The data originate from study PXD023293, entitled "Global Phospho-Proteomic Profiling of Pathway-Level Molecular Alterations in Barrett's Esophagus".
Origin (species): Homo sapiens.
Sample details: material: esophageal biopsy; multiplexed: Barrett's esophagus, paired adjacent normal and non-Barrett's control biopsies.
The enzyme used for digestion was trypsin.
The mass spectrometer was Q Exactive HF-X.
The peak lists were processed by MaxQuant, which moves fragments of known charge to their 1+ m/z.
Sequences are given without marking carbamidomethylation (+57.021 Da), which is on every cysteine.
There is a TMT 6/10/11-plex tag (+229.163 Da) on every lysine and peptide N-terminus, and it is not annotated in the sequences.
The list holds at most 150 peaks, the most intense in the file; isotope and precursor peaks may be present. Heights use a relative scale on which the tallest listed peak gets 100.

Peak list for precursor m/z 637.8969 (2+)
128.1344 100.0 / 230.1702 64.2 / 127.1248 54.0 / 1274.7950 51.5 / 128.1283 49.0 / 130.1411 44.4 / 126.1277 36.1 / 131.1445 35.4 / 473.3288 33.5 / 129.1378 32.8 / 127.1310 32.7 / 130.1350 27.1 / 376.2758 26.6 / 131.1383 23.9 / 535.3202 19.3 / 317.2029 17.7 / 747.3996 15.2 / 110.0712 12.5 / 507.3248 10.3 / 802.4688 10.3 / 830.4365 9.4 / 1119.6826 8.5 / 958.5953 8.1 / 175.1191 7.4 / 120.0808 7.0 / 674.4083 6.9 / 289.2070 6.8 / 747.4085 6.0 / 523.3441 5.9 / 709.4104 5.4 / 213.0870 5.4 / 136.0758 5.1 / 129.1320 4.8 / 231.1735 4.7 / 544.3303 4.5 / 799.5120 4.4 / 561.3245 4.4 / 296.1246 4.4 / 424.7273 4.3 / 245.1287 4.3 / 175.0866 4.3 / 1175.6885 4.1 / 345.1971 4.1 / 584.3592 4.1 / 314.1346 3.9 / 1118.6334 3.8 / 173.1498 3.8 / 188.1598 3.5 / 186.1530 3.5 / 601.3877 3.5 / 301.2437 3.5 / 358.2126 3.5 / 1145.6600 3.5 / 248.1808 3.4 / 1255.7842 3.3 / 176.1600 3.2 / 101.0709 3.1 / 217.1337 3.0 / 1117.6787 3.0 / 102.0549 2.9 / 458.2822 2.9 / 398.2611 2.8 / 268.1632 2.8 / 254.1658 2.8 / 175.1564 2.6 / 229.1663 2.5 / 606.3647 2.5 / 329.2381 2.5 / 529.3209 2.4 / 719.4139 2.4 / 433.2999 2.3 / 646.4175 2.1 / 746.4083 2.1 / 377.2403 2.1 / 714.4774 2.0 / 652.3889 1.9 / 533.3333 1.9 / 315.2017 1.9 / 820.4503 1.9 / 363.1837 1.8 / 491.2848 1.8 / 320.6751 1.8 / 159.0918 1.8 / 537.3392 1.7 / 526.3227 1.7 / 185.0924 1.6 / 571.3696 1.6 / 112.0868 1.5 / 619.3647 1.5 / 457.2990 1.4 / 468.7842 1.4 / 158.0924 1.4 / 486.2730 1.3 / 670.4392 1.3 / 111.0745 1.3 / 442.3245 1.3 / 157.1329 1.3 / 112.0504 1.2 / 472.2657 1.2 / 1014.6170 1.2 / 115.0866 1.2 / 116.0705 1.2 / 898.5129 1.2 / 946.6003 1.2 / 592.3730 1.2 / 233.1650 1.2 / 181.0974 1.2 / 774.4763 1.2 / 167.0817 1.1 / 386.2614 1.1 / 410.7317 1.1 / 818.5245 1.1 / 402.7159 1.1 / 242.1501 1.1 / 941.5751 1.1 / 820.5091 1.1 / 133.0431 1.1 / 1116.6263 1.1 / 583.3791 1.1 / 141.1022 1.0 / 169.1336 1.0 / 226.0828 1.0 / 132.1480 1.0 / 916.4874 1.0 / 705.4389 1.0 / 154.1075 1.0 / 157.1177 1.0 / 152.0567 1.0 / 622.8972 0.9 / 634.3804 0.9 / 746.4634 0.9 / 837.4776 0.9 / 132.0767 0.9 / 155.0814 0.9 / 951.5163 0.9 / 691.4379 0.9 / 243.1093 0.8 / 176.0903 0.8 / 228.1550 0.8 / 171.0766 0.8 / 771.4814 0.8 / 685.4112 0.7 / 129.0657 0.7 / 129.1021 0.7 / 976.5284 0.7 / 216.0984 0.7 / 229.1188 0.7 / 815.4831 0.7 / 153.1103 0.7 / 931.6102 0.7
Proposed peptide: SPFLQPK (fairly high, 90%)
Modified residues: only the fixed ones | Elemental formula: C55[13C]8H101N11[15N]2O14 | Theoretical neutral mass: 1273.7800 Da | Mass error: -0.6 ppm | Bond coverage: 5 of 6 | Neutral mass: 1273.779 Da | Residues whose order the peaks leave open: P2-F3
Ions assigned:
reporter 128.1344
tag ion 230.1702
reporter 127.1248
p 1274.7950
reporter 128.1283
reporter 130.1411
reporter 126.1277
reporter 131.1445
y2 473.3288
reporter 129.1378
reporter 127.1310
reporter 130.1350
y1 376.2758
reporter 131.1383
b1 317.2029
b5 802.4688
y6 958.5953
F immonium 120.0808
b4 674.4083
a1 289.2070
reporter 129.1320
tag ion iso1 231.1735
b3 561.3245
y3-NH3 584.3592
y3 601.3877
int PFL 358.2126
Q immonium 101.0709
a4 646.4175
y4 714.4774
a3 533.3333
int PFLQ 486.2730
a5 774.4763
a2 386.2614
y6-NH3 941.5751
y3-H2O 583.3791
reporter iso1 132.1480